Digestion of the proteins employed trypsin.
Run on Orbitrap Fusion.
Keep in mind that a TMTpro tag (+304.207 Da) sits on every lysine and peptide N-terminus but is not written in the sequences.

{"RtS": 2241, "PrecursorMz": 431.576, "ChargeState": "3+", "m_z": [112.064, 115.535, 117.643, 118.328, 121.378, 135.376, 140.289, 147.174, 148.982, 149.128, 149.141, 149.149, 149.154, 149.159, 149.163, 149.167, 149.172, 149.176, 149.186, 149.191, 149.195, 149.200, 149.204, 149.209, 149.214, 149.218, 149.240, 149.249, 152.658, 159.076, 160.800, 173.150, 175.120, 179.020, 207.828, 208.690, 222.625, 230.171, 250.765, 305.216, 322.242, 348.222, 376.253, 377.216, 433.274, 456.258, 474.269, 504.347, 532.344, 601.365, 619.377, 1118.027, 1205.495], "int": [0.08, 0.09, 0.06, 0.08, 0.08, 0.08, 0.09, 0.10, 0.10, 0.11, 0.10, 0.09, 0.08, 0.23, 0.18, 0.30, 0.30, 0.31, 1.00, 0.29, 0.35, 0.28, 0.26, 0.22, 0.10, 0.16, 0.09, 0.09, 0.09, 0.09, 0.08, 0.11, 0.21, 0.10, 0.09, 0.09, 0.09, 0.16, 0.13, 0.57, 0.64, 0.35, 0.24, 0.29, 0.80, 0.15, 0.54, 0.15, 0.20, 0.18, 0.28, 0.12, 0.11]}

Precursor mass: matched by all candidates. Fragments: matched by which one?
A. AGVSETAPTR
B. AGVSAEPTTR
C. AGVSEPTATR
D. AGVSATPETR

Which one? B, AGVSAEPTTR.

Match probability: 99%
Identified fragments: {"y1": 175.120, "cleaved tag": 305.216, "b1": 376.253, "y3": 377.216, "b2": 433.274, "y4-H2O": 456.258, "y4": 474.269, "a3": 504.347, "b3": 532.344, "b4-H2O": 601.365, "b4": 619.377}